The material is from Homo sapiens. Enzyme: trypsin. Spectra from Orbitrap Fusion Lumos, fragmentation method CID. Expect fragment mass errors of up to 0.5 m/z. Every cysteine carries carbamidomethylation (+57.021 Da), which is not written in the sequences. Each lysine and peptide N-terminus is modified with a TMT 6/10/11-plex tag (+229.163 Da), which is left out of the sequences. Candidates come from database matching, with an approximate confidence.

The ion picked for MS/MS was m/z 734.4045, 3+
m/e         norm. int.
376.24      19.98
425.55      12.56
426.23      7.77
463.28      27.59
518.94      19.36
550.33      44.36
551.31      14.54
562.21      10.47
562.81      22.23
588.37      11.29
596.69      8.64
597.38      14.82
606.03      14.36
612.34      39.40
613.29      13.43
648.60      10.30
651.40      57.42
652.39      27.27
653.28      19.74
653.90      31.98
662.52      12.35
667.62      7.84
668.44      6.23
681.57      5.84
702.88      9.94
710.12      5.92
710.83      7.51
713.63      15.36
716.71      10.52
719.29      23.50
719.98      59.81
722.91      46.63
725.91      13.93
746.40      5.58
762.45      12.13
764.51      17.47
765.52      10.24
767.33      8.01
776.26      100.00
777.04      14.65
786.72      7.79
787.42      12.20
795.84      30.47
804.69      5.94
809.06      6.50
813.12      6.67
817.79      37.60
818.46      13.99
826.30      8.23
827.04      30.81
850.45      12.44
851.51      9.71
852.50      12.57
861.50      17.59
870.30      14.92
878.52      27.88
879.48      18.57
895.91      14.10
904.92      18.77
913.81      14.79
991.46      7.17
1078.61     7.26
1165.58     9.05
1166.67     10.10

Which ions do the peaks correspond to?
ion	m/z
y1	376.24
y2	463.28
y3	550.33
y4	651.40
y5	764.51
y6	878.52
y7	991.46
y8	1078.61
y9	1165.58
y12++	795.84
b2	426.23
b4	612.34
b6	850.45
b7++	518.94
b8++	562.21
b9++	606.03
b10++	662.52
b11++	719.29
b12++	776.26
b14++	870.30
b15++	913.81
y5-H2O	746.40
y3 iso1	551.31
b4 iso1	613.29
y4 iso1	652.39
y5 iso1	765.52
y6 iso1	879.48

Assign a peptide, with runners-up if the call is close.
PVADTHWSSLNLTSSK (99%)

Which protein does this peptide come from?
Neurofibromin (NF1, P21359), residues 1553 to 1568.

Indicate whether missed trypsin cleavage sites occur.
No, none.

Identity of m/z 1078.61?
m/z 1078.61 is identified as y8, representing the last 8 residues (SLNLTSSK), charge 1+.

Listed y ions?
y1, y2, y3, y4, y5, y6, y7, y8, y9 and y12.